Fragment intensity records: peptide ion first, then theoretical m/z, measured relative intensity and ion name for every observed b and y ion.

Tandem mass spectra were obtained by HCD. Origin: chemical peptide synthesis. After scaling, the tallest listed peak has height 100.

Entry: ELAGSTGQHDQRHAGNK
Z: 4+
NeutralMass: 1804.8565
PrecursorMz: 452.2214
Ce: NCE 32
peaks:
  147.113: 19  # y1
  243.134: 20  # b2
  405.720: 100  # y7^2+
  416.538: 27  # y11^3+
  450.220: 44  # y12^3+
  479.231: 58  # y13^3+
  498.238: 57  # y14^3+
  515.910: 22  # b15^3+
  521.917: 21  # y15^3+
  531.763: 47  # y9^2+
  595.792: 28  # y10^2+
  624.303: 78  # y11^2+
  674.827: 59  # y12^2+
  718.343: 37  # y13^2+
  746.854: 34  # y14^2+

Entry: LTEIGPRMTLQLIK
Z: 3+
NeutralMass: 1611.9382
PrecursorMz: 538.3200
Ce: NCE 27
peaks:
  147.113: 8  # y1
  187.144: 16  # y3^2+
  215.139: 17  # b2
  260.197: 3  # y2
  344.182: 3  # b3
  550.336: 4  # y9^2+
  578.847: 33  # y10^2+
  635.389: 31  # y11^2+
  699.911: 100  # y12^2+
  750.434: 93  # y13^2+
  1240.672: 3  # b11

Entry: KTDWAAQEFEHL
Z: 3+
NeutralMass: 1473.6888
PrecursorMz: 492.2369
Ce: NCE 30
peaks:
  132.102: 24  # y1
  173.092: 3  # b3^2+
  230.150: 4  # b2
  269.161: 79  # y2
  273.140: 7  # y4^2+
  301.650: 7  # b5^2+
  345.177: 9  # b3
  398.203: 30  # y3
  531.256: 22  # b4
  545.272: 51  # y4
  602.293: 100  # b5
  673.330: 46  # b6
  674.314: 81  # y5
  802.373: 25  # y6
  873.410: 13  # y7

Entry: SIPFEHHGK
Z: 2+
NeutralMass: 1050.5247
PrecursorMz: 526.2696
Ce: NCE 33
peaks:
  147.113: 35  # y1
  201.123: 18  # b2
  204.134: 10  # y2
  341.193: 20  # y3
  377.685: 5  # y6^2+
  426.212: 100  # y7^2+
  478.252: 14  # y4
  607.295: 22  # y5
  754.363: 34  # y6
  851.416: 59  # y7

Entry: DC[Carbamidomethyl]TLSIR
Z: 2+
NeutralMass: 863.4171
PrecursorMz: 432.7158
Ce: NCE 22
peaks:
  175.119: 5  # y1
  244.663: 1  # y4^2+
  276.065: 34  # b2
  288.203: 4  # y2
  295.187: 1  # y5^2+
  375.235: 27  # y3
  377.113: 9  # b3
  488.319: 35  # y4
  490.197: 1  # b4
  577.229: 1  # b5
  589.367: 100  # y5
  749.397: 1  # y6

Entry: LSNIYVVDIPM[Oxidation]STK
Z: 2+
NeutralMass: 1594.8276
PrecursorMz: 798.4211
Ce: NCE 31
peaks:
  147.113: 6  # y1
  201.123: 6  # b2
  248.160: 2  # y2
  315.166: 63  # b3
  335.193: 7  # y3
  428.250: 19  # b4
  579.281: 100  # y5
  591.314: 7  # b5
  690.382: 7  # b6
  692.365: 29  # y6
  807.392: 26  # y7
  906.460: 49  # y8
  1005.529: 38  # y9
  1168.592: 52  # y10
  1281.676: 5  # y11

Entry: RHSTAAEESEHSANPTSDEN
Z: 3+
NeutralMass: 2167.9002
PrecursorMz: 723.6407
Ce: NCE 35
peaks:
  133.061: 49  # y1
  262.103: 6  # y2
  277.146: 5  # b5^2+
  294.167: 5  # b2
  312.664: 3  # b6^2+
  377.130: 3  # y3
  377.186: 3  # b7^2+
  441.707: 5  # b8^2+
  464.162: 3  # y4
  482.247: 3  # b4
  485.223: 2  # b9^2+
  549.744: 4  # b10^2+
  553.284: 8  # b5
  565.210: 2  # y5
  618.274: 41  # b11^2+
  624.321: 10  # b6
  644.258: 6  # y12^2+
  661.790: 41  # b12^2+
  697.308: 26  # b13^2+
  753.364: 12  # b7
  754.330: 100  # b14^2+
  802.856: 6  # b15^2+
  853.380: 2  # b16^2+
  882.406: 15  # b8
  954.409: 9  # b18^2+
  969.438: 5  # b9
  1018.931: 2  # b19^2+
  1098.481: 48  # b10
  1235.540: 9  # b11
  1322.572: 2  # b12
  1393.609: 3  # b13
  1507.652: 5  # b14

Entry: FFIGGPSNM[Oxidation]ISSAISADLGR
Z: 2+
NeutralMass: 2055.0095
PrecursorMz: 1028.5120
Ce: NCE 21
peaks:
  175.119: 7  # y1
  232.140: 15  # y2
  295.144: 27  # b2
  345.224: 21  # y3
  408.228: 7  # b3
  460.251: 18  # y4
  522.271: 9  # b5
  531.289: 13  # y5
  618.321: 66  # y6
  619.324: 12  # b6
  731.405: 20  # y7
  767.880: 46  # y15^2+
  796.391: 47  # y16^2+
  802.442: 15  # y8
  820.399: 9  # b8
  824.902: 100  # y17^2+
  881.444: 82  # y18^2+
  889.474: 19  # y9
  976.506: 39  # y10
  1080.518: 13  # b10
  1089.590: 15  # y11
  1236.625: 11  # y12
  1325.620: 11  # b13
  1438.703: 22  # b14
  1534.753: 14  # y15
  1591.774: 8  # y16
  1648.796: 12  # y17
  1711.800: 10  # b17